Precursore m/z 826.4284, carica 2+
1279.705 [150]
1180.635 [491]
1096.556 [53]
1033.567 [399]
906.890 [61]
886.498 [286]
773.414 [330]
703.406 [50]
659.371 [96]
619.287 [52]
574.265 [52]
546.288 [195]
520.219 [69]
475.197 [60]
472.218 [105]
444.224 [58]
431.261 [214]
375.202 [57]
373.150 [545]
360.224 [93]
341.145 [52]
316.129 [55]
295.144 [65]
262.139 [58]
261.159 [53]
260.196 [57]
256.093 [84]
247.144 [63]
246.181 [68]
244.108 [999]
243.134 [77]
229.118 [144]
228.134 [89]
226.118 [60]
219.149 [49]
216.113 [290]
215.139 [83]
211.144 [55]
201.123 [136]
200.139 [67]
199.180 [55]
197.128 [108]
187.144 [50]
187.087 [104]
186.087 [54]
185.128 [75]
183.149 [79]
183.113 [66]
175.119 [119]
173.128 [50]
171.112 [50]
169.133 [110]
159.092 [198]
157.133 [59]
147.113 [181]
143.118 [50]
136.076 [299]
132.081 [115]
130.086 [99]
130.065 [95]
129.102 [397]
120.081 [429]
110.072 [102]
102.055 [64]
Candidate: GWEVFFLNIDANVK
Match confidence: 99%
Other contenders: none
PTMs: none; Mass error: +1.0 ppm; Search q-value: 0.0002; Precursor neutral mass: 1650.842 Da; Order not shown by the fragments: G1-W2
Assignments: imm. E 102.055 | imm. F 120.081 | y1-18 129.102 | y1-17 130.086 | y1 147.113 | imm. W 159.092 | int. AN 186.087 | int. LN-28 200.139 | int. EV-28 201.123 | a2 216.113 | int. VF-28 219.149 | int. LN 228.134 | int. EV 229.118 | b2 244.108 | y2 246.181 | int. VF 247.144 | int. FL 261.159 | int. FF 295.144 | int. WE 316.129 | y3 360.224 | b3 373.150 | int. FLN 375.202 | y4 431.261 | a4 444.224 | b4 472.218 | y5 546.288 | b5 619.287 | y6 659.371 | y7 773.414 | y8 886.498 | y9 1033.567 | y10 1180.635 | y11 1279.705

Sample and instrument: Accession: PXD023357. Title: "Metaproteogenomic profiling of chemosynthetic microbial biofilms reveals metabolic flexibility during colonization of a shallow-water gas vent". Conditions of this sample: organism: microbial mat metagenome (Epsilon- and Gammaproteobacteria); material: filamentous microbial biofilm; setting: shallow-water marine gas vent, about 3 m depth; extract: total protein, Laemmli buffer and urea, in-gel trypsin digest; method: label-free nanoLC-MS/MS, C18, Q Exactive HF, data-dependent acquisition. Digestion protease: trypsin.